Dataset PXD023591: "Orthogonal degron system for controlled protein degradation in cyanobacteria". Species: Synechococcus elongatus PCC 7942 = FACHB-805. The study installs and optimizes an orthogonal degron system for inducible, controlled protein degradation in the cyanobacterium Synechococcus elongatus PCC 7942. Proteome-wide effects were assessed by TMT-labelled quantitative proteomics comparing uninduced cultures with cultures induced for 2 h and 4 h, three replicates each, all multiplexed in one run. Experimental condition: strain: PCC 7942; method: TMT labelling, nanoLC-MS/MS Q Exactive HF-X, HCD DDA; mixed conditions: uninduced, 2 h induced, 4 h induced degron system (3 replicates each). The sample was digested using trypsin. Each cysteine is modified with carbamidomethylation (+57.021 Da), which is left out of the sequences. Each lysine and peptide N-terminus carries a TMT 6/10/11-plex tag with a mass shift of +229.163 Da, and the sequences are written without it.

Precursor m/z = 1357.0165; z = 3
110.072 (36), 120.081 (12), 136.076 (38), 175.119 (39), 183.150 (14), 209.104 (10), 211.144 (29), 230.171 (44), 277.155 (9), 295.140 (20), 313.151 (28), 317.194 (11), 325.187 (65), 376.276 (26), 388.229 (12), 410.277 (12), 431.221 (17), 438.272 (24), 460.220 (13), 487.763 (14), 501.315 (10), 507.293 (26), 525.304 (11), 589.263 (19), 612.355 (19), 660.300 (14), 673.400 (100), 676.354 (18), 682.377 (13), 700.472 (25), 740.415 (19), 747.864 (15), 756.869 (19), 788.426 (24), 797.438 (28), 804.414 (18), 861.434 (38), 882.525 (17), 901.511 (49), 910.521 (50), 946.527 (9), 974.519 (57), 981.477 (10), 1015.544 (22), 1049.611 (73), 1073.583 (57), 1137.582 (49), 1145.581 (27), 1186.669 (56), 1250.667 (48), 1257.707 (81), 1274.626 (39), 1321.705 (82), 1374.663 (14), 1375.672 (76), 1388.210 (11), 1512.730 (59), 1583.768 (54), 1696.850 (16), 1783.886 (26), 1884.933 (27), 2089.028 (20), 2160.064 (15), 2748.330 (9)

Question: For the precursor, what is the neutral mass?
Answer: Take the m/z, subtract 1.00728, multiply what remains by 3, and you get 4068.028 Da.

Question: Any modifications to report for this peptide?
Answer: Yes; oxidation on M2.

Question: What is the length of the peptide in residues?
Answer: 36 residues in total.

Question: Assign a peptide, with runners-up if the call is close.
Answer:
* GM[Oxidation]LEQGIYLAPSQFEAGFTSLAHTEEDIDATLAAAR (0.99)

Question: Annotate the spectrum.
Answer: 673.400 = y7 | 1321.705 = b10 | 1257.707 = b10-CH4SO | 1375.672 = y13 | 1512.730 = y14 | 974.519 = b7 | 1073.583 = b8-CH4SO | 1186.669 = b9-CH4SO | 1583.768 = y15 | 910.521 = b7-CH4SO | 901.511 = y9 | 1137.582 = b8 | 1250.667 = b9 | 230.171 = cleaved tag | 1274.626 = y12 | 175.119 = y1 | 861.434 = b6 | 136.076 = immonium Y | 110.072 = immonium H | 313.151 = int. PSQ | 797.438 = b6-CH4SO | 1145.581 = y11 | 1884.933 = y18 | 1783.886 = y17 | 788.426 = y8 | 295.140 = int. PSQ-H2O | 2089.028 = y20 | 756.869 = y14++ | 589.263 = int. PSQFE | 612.355 = b4-CH4SO | 740.415 = b5-CH4SO | 804.414 = b5 | 676.354 = b4 | 1696.850 = y16 | 747.864 = y14-H2O++ | 2160.064 = y21 | 1374.663 = y26++ | 660.300 = int. PSQFEA | 460.220 = int. PSQF | 388.229 = y4 | 120.081 = immonium F | 317.194 = y3 | 209.104 = int. AH | 501.315 = y5 | 2748.330 = y26 | 946.527 = a7 | 277.155 = int. IY

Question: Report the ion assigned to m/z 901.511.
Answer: The signal at m/z 901.511 corresponds to y9, namely the last 9 residues (IDATLAAAR), charge 1+.

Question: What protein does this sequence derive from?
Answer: Glutamate-1-semialdehyde 2,1-aminomutase (hemL, Q31QJ2), residues 392 to 427 (other genes whose proteins hold it: 2).

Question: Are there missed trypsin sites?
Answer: Count: 0.

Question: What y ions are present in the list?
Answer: y1, y3, y4, y5, y7, y8, y9, y11, y12, y13, y14, y15, y16, y17, y18, y20, y21 and y26.